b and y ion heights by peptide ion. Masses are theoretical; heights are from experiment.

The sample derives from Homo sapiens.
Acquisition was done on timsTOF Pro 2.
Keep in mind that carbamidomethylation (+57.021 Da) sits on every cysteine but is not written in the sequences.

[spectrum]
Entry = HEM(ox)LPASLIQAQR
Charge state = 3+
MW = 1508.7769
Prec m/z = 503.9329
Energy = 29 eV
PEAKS
mz:264.118 abundance:376 assignment:b4^2+
mz:374.215 abundance:314 assignment:y3
mz:391.679 abundance:440 assignment:b7^2+
mz:414.144 abundance:489 assignment:b3
mz:502.273 abundance:945 assignment:y4
mz:527.228 abundance:999 assignment:b4
mz:615.357 abundance:419 assignment:y5
mz:624.281 abundance:295 assignment:b5
mz:695.318 abundance:601 assignment:b6
mz:728.441 abundance:440 assignment:y6
mz:782.350 abundance:148 assignment:b7
mz:815.473 abundance:244 assignment:y7
mz:895.434 abundance:212 assignment:b8
mz:1008.518 abundance:228 assignment:b9

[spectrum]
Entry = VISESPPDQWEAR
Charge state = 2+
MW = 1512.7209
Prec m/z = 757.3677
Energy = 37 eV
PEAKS
mz:213.160 abundance:252 assignment:b2
mz:375.199 abundance:300 assignment:y3
mz:516.266 abundance:386 assignment:b5
mz:561.278 abundance:248 assignment:y4
mz:689.337 abundance:260 assignment:y5
mz:710.372 abundance:435 assignment:b7
mz:804.363 abundance:353 assignment:y6
mz:901.416 abundance:889 assignment:y7
mz:953.457 abundance:707 assignment:b9
mz:998.469 abundance:999 assignment:y8
mz:1085.501 abundance:946 assignment:y9
mz:1139.537 abundance:483 assignment:b10
mz:1214.544 abundance:699 assignment:y10
mz:1301.576 abundance:487 assignment:y11

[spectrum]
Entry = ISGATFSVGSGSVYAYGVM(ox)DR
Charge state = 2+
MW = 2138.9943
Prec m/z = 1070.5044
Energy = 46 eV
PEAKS
mz:593.271 abundance:979 assignment:y5
mz:664.330 abundance:619 assignment:b7
mz:756.334 abundance:619 assignment:y6
mz:763.398 abundance:625 assignment:b8
mz:827.372 abundance:693 assignment:y7
mz:990.435 abundance:999 assignment:y8
mz:1051.505 abundance:353 assignment:b12
mz:1176.535 abundance:985 assignment:y10
mz:1233.557 abundance:408 assignment:y11
mz:1320.589 abundance:768 assignment:y12
mz:1377.610 abundance:224 assignment:y13
mz:1563.711 abundance:150 assignment:y15

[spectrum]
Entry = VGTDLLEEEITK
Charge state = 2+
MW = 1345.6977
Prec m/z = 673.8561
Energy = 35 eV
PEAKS
mz:258.145 abundance:180 assignment:b3
mz:361.245 abundance:565 assignment:y3
mz:373.172 abundance:575 assignment:b4
mz:486.256 abundance:327 assignment:b5
mz:490.287 abundance:999 assignment:y4
mz:599.340 abundance:718 assignment:b6
mz:619.330 abundance:225 assignment:y5
mz:748.372 abundance:718 assignment:y6
mz:861.456 abundance:741 assignment:y7
mz:974.540 abundance:199 assignment:y8
mz:986.468 abundance:418 assignment:b9
mz:1089.567 abundance:258 assignment:y9
mz:1099.552 abundance:163 assignment:b10
mz:1190.615 abundance:366 assignment:y10
mz:1247.637 abundance:153 assignment:y11

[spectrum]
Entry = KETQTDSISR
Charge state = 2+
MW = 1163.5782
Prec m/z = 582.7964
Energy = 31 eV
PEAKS
mz:462.267 abundance:999 assignment:y4
mz:678.342 abundance:656 assignment:y6
mz:806.400 abundance:440 assignment:y7
mz:907.448 abundance:917 assignment:y8
mz:990.474 abundance:597 assignment:b9
mz:1036.491 abundance:537 assignment:y9